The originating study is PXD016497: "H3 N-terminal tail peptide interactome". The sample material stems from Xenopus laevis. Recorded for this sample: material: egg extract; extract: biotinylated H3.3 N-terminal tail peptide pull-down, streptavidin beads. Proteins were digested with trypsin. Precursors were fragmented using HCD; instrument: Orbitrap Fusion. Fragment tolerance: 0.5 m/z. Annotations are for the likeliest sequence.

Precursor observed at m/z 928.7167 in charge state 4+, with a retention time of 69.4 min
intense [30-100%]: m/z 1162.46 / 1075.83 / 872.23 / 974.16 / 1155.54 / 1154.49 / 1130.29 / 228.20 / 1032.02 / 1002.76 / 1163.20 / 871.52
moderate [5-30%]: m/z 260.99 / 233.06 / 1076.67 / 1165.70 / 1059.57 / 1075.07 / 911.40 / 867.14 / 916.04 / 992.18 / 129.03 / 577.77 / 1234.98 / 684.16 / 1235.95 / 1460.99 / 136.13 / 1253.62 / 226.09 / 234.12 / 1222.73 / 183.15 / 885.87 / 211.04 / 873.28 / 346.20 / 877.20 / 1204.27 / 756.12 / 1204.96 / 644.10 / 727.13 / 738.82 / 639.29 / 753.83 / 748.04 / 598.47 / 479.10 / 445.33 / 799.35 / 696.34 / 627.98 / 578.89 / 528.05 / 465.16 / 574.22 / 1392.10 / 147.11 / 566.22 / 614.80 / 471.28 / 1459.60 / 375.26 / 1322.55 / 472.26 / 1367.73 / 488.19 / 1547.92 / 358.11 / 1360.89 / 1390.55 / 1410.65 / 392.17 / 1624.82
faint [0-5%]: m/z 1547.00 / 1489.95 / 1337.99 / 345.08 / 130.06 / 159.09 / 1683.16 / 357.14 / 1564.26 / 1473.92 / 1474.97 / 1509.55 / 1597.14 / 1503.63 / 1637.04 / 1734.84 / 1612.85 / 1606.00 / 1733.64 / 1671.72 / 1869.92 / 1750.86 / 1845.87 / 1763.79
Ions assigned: y1-H2O 129.03, imm(Y) 136.13, y1 147.11, b2-NH3 211.04, b2 228.20, y3 346.20, y4 445.33, y8 2+ 465.16, b4-NH3 471.28, b4 488.19, y5 574.22, y10 2+ 577.77, y12 2+ 684.16, b8-H2O 872.23, b8-H2O isotope 873.28, y15 2+ 877.20, b23 3+ 885.87, y8-H2O 911.40, b16 2+ 916.04, y25 3+ 974.16, y17 2+ 992.18, y26 3+ 1002.76, y27 3+ 1032.02, y28 3+ 1075.83, b10 1130.29, y10 1154.49, y30 3+ 1162.46, y21 2+ 1234.98, y11 1253.62, b24 2+ 1392.10, y28 2+ 1612.85, y14 1624.82, y15-H2O 1734.84
Matches:
1. INPYMSSPCHIEMILTEKEQ(+0.98)IVPKPEEEVAQK | moderate, 65%
2. INPYMSSPCHIEMILTEKEQIVPKPEEEVAQK with an M+1 precursor | very low, 20%
3. anything else | very low, 15%
A deamidated peptide is hard to tell from a heavier isotope of the unmodified one.
Measured neutral mass: 3710.838 Da